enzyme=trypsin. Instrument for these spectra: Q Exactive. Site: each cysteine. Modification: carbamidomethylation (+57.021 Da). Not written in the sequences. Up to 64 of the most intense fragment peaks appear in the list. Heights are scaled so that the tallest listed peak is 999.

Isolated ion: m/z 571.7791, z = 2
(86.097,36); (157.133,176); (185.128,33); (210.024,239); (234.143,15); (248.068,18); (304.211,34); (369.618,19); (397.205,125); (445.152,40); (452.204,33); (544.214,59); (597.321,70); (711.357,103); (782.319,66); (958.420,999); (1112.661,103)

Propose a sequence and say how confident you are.
AISCNTVYSK (99%)

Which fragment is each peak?
ion	m/z
immonium L/I	86.097
a2+	157.133
b2+	185.128
y2+	234.143
internal-SC	248.068
y3+	397.205
y5+	597.321
y6+	711.357
y8+	958.420

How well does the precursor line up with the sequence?
Expected m/z 571.7792; deviation -0.1 ppm.

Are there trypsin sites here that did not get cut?
Missed sites: 0.

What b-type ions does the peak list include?
b2.